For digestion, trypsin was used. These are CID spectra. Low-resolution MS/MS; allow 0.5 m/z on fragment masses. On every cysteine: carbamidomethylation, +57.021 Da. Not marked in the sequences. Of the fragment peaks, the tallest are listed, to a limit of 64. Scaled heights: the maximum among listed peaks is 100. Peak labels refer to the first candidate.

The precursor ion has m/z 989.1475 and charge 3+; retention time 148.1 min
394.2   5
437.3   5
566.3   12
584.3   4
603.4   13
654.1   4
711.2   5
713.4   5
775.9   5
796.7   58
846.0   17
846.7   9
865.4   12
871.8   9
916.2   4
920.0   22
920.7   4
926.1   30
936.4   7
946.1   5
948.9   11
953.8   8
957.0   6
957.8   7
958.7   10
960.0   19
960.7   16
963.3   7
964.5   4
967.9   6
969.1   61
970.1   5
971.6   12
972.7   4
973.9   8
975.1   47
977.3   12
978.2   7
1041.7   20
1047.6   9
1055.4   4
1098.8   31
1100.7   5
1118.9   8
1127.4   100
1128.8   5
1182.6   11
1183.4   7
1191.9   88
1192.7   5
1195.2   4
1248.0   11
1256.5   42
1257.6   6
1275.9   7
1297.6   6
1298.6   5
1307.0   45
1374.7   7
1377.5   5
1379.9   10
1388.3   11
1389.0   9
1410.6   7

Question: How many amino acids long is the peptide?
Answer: It contains 25 residues.

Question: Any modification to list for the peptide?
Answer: Yes, it is modified: carbamylation on the N-terminus.

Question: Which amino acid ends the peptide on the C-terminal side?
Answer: Lysine (K)

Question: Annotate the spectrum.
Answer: b3-H2O = 437.3, b4-H2O = 566.3, y10++ = 603.4, y11++ = 654.1, y12++ = 711.2, b5 = 713.4, y14++ = 796.7, y15++ = 846.0, y23+++ or b15-H2O++ = 871.8, y24+++ = 926.1, y17++ = 960.0, y18++ = 1041.7, b8 = 1047.6, y19++ = 1098.8, y20++ = 1127.4, b20++ or y21-H2O++ = 1182.6, y21++ = 1191.9, y22++ = 1256.5, y23++ or y11 = 1307.0, b11 = 1374.7, y24++ = 1388.3

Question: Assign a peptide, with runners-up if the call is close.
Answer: [+43.0058]-FYTEEGNYDIVGNNTPVFFIRDAIK (confidence 85%)